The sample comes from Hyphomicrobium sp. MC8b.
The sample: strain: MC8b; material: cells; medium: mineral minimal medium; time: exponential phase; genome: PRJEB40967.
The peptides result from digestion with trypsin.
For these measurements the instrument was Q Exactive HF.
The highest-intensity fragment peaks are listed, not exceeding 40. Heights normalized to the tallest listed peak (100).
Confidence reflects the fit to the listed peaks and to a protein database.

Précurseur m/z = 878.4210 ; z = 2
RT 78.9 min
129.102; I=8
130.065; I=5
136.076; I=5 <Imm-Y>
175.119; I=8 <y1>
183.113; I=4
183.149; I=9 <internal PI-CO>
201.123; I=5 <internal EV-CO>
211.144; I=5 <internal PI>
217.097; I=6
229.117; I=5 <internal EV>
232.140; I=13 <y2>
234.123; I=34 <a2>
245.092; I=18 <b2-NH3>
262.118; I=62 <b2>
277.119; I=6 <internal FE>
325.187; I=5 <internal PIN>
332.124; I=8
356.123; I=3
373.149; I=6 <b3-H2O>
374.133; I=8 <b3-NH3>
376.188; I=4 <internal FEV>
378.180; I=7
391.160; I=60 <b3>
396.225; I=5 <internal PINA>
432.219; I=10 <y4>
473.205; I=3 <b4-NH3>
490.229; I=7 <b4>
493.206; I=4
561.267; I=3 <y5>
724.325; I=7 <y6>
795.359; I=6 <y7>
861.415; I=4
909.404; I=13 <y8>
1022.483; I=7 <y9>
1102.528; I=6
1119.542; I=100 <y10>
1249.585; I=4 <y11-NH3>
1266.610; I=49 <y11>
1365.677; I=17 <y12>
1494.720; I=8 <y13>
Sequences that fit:
#1 NFEVFPINAYEAEGR, 0.99
Modified residues: none
Chemical formula: C80H114N20O25
Bonds covered: 12 of 14
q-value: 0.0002
From protein: Uncharacterized conserved protein, DUF2126 family (SAMN04488557_3179, A0A1I7NS88)
Position in protein: 1049-1063
Observed mass: 1754.827 Da